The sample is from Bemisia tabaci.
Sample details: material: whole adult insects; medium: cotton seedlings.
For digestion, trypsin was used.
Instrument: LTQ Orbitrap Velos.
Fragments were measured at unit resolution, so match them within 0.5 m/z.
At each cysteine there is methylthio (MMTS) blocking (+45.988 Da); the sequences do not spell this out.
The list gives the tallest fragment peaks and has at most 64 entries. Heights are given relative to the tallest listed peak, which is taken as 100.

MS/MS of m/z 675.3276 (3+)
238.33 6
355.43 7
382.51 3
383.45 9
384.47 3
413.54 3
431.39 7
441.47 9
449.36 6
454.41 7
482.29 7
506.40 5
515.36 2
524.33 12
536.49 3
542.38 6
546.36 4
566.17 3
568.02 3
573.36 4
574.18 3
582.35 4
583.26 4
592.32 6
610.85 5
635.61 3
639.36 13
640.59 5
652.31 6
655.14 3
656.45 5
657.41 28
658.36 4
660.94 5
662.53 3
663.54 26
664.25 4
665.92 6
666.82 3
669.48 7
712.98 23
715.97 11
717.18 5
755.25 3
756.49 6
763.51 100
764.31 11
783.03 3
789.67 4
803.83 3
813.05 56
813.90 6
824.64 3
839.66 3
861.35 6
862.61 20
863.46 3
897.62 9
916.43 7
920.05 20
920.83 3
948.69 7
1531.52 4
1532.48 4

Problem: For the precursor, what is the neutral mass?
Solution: In daltons, 2022.961, from (m/z − 1.00728) × 3.

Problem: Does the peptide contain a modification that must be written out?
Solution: No.

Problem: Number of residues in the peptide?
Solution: It contains 19 residues.

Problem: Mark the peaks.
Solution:
238.33  y4²⁺
712.98  y13²⁺
763.51  y14²⁺
813.05  y15²⁺
862.61  y16²⁺
920.05  y17²⁺
948.69  y18²⁺
657.41  b7
454.41  b9²⁺
573.36  y5-NH3
482.29  b5-NH3
582.35  b6-H2O
583.26  b6-NH3
639.36  b7-H2O
658.36  b7 iso1

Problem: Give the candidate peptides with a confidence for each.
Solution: QGDVVTGSYSLTEPDGSRR
Estimated confidence: 99%

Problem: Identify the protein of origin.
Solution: Cuticle protein (BEMITA_LOCUS4224, A0A9P0CC31), residues 87 to 105.

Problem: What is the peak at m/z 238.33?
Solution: m/z 238.33 corresponds to y4²⁺, i.e. the last 4 residues (GSRR), charge 2+.

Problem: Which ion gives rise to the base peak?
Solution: Peak m/z 763.51 -> y14²⁺: the last 14 residues (TGSYSLTEPDGSRR), charge 2+.